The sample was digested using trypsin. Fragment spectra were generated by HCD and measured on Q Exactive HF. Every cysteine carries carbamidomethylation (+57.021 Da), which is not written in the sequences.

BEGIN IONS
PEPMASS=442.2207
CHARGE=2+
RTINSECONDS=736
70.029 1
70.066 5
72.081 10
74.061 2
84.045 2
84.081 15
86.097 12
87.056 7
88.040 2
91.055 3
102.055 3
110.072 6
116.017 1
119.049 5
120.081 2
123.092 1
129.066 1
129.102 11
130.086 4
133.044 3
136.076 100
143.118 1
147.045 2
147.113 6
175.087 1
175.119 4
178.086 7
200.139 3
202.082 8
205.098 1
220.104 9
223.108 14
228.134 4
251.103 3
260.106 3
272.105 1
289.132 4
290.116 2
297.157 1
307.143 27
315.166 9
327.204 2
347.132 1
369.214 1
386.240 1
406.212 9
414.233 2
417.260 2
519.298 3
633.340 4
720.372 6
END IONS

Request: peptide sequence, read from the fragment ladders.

The precursor m/z of 442.2207 at charge 2+ translates to a neutral mass of 882.427 Da.

y ladder as read from the C-terminus, with water plus a proton (19.018) as the base:
y1 147.113: +128.095 = K
y2 307.143: +160.030 = C(+57.02)
y3 406.212: +99.069 = V
y4 519.298: +113.086 = L/I
y5 633.340: +114.042 = N
y6 720.372: +87.032 = S
Subtract the last y ion from the whole peptide (MH+): 163.06 = Y

Peptide matched to the spectrum: YSNLVCK, computed mass 882.427 Da. Telling L from I takes more than these masses.

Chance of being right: 0.99
Annotated peaks: 72.08 immonium V, 84.08 immonium K-NH3, 86.10 immonium L/I, 87.06 immonium N, 129.10 y1-H2O, 130.09 y1-NH3, 133.04 immonium C(cam), 136.08 immonium Y, 147.11 y1, 200.14 internal NL-CO, 202.08 internal SN, 223.11 a2, 228.13 internal NL, 251.10 b2, 260.11 internal VC, 289.13 y2-H2O, 290.12 y2-NH3, 297.16 internal SNL-H2O, 307.14 y2, 315.17 internal SNL, 327.20 internal NLV, 347.13 b3-H2O, 406.21 y3, 414.23 internal SNLV, 519.30 y4, 633.34 y5, 720.37 y6